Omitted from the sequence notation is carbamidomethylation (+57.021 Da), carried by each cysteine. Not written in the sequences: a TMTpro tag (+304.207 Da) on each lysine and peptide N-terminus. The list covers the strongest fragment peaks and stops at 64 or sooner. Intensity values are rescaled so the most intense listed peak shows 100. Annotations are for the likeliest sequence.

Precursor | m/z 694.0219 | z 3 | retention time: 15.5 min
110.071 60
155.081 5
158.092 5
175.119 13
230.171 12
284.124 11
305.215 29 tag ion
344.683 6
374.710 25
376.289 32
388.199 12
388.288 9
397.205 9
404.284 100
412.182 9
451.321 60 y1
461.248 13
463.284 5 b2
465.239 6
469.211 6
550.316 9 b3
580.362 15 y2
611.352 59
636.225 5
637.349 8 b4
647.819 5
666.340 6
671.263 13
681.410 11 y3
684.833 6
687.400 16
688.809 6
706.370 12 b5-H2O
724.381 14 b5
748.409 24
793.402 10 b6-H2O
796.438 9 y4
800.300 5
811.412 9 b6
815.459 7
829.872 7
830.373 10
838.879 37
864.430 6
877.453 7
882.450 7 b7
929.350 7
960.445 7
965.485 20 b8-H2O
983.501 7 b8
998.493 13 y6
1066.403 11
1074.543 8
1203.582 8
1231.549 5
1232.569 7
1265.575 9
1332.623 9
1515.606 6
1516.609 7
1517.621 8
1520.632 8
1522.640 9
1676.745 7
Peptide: GTSSSSATVSDDTEK (0.90)
Modifications: only the fixed ones
Molecular formula: C72[13C]14H144N18[15N]4O36
Explained intensity: 26%
Bonds covered: 12 of 14
Measured neutral mass: 2079.044 Da
Residues the ladder does not order: G1-T2, S10-D11

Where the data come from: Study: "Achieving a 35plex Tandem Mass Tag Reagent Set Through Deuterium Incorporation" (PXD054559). Sample species: Homo sapiens. Sample details: material: cells. Digestion protease: trypsin. Which fragmentation method? HCD.